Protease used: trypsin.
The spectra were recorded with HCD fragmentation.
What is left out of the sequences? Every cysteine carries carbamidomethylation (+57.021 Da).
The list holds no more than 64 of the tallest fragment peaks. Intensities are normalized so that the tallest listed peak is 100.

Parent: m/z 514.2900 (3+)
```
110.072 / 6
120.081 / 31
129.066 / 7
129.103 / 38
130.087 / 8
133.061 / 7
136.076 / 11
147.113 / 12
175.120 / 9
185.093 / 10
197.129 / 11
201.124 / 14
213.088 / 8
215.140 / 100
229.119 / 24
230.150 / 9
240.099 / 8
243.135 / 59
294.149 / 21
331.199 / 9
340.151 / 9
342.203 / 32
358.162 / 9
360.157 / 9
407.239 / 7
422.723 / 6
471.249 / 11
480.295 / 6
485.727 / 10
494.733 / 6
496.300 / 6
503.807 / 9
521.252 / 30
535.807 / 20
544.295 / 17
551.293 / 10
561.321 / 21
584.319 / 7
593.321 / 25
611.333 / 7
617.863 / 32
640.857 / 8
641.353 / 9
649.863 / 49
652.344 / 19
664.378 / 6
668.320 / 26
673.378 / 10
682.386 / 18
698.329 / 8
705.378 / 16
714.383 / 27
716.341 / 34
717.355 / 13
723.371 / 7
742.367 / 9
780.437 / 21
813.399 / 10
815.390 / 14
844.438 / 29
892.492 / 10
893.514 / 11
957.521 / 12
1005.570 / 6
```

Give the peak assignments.
y1 = 147.113, y2 = 294.149, y4 = 544.295, y6 = 716.341, y7 = 844.438, y7^2+ = 422.723, y8 = 957.521, y9^2+ = 535.807, y10^2+ = 593.321, y11^2+ = 649.863, y12^2+ = 714.383, b2 = 243.135, b4 = 471.249, y1-H2O = 129.103, y1-NH3 = 130.087, y2-CH4SO = 230.150, y4-CH4SO = 480.295, y6-CH4SO = 652.344, y6-H2O = 698.329, y7-CH4SO = 780.437, y9-CH4SO^2+ = 503.807, y10-CH4SO^2+ = 561.321, y11-CH4SO^2+ = 617.863, y11-H2O^2+ = 640.857, y11-NH3^2+ = 641.353, y12-CH4SO^2+ = 682.386, y12-H2O^2+ = 705.378, a2 = 215.140, internal ID-CO = 201.124, internal ID = 229.119, internal EID-H2O = 340.151, internal IDL = 342.203, internal EID = 358.162, imm H = 110.072

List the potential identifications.
LEIDLLKGDHLM(+15.99)K 0.90

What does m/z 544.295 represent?
Ion: y4. m/z: 544.295. Corresponds to the last 4 residues (HLMK), charge 1+.

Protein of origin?
Vascular cell adhesion protein 1 (VCAM1, P19320), residues 148 to 160.

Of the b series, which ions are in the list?
b2 and b4.